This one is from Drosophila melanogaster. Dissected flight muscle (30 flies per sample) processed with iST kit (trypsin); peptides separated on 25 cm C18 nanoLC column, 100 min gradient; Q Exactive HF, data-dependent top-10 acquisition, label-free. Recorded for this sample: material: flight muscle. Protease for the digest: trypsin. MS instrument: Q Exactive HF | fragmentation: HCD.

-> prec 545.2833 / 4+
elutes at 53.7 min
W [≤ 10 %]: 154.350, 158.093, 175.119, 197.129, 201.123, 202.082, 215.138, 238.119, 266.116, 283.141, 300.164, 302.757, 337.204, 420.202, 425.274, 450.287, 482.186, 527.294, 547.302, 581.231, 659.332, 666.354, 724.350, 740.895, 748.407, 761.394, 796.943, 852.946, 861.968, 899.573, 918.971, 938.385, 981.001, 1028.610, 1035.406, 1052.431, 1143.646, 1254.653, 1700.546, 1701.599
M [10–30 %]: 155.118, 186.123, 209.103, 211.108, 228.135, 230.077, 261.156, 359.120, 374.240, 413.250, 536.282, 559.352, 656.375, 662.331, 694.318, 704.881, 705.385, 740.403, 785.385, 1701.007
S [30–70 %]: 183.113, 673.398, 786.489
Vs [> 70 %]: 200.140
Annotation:
261.156  y2
374.240  y3
559.352  y4
673.398  y5
337.204  y5++
786.489  y6
899.573  y7
450.287  y7++
1028.610  y8
1143.646  y9
704.881  y11++
740.403  y12++
796.943  y13++
918.971  y15++
228.135  b2
656.375  y5-NH3
1254.653  y10-NH3
852.946  y14-NH3++
211.108  b2-NH3
200.140  a2
202.082  internal ND-CO
209.103  internal AH
230.077  internal ND
359.120  internal NDE
413.250  internal INK(cam)
527.294  internal NK(cam)LN
705.385  y11++ isotope
Sequence: NLNDEIAHQDELINK(cam)LNK 90%
Modified residues: carbamidomethylation on K15
Monoisotopic mass: 2177.1077 Da
Residues the ladder does not order: N1-L2, D4-E5, H8-Q9, N17-K18